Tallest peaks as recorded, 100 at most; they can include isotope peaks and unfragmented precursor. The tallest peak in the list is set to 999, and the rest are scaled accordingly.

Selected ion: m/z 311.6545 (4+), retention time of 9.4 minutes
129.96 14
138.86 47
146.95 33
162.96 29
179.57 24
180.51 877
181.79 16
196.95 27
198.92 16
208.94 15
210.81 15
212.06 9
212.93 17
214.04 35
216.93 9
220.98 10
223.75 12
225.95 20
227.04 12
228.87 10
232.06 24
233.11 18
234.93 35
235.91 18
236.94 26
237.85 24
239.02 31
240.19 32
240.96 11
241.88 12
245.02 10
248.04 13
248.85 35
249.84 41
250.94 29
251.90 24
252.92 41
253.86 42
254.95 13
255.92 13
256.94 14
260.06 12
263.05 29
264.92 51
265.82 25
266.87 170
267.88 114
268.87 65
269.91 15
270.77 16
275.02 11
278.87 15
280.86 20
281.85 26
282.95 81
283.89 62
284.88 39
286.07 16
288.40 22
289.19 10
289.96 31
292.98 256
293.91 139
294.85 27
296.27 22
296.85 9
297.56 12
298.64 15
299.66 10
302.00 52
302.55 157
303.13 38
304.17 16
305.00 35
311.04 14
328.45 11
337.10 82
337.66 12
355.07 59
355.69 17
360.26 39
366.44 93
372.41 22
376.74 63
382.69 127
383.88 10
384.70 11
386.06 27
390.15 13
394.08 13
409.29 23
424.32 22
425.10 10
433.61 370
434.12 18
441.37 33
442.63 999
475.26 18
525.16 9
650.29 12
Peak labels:
| m/z | ion |
|---|---|
| 360.26 | y3 +GRK |
| 180.51 | y3^2 |
| 282.95 | y7^3 |
| 442.63 | b7^2 |
| 433.61 | b7-H2O^2 |
| 302.55 | b5-H2O^2 or y5-H2O^2 |
Proposed sequence: PHYHSFDGRK (98%)
Modified residues: none
Chemical formula: C56H78N18O15
Precursor error: -0.4 ppm
Bond coverage: 2 of 9
Protein: IgGFc-binding protein (FCGBP, Q9Y6R7)
Taxon: Homo sapiens
Observed mass: 1242.589 Da

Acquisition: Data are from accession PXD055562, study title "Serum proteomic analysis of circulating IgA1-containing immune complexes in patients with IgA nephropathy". The analysed material came from Homo sapiens. The proteins had been digested by trypsin. Data acquired on LTQ Orbitrap Velos. Fragment tolerance: 0.5 m/z.